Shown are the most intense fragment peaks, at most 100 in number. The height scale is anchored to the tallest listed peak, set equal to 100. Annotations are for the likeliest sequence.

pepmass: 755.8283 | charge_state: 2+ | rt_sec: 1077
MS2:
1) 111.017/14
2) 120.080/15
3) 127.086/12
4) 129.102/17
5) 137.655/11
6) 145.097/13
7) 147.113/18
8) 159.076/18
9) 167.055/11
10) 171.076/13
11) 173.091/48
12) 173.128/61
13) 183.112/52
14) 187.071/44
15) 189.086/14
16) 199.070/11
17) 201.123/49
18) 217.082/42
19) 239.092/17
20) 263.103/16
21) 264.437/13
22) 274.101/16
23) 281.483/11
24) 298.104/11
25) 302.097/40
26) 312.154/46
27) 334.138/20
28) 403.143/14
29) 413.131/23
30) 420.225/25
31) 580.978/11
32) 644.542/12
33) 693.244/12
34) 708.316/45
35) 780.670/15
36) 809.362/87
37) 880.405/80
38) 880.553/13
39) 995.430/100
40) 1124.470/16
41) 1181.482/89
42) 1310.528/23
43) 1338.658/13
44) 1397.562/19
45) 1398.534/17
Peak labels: 147.113 [y1], 420.225 [y3], 708.316 [y5], 809.362 [y6], 880.405 [y7], 995.430 [y8], 1124.470 [y9], 1181.482 [y10], 1310.528 [y11], 1397.562 [y12], 201.123 [b2], 129.102 [y1-H2O], 183.112 [b2-H2O], 312.154 [b3-H2O], 173.128 [a2], 145.097 [internal-AT-CO], 159.076 [internal-EG-CO], 173.091 [internal-AT], 187.071 [internal-EG], 189.086 [internal-SE-CO], 199.070 [internal-SE-H2O], 217.082 [internal-SE], 274.101 [internal-SEG], 302.097 [internal-GED], 403.143 [internal-SEGE]
Peptide call: ISEGEDATC(+57.02)QC(+57.02)LK [confident, 99%]
PTMs: carbamidomethylation on C9 and carbamidomethylation on C11
Elemental formula: C59H99N17O25S2
Monoisotopic mass: 1509.6439 Da
Precursor mass error: -1.3 ppm
Intensity explained: 78%
Organism: Homo sapiens
Precursor neutral mass: 1509.642 Da

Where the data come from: The sample comes from Homo sapiens. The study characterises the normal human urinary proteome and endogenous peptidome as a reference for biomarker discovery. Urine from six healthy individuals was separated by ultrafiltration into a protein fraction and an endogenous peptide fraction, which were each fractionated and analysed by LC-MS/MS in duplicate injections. Sample details: material: urine; clinical group: healthy; extract: protein fraction (ultrafiltration retentate, digested); fraction: fraction 3-5; method: LC-MS/MS, Q Exactive. The method of fragmentation was HCD.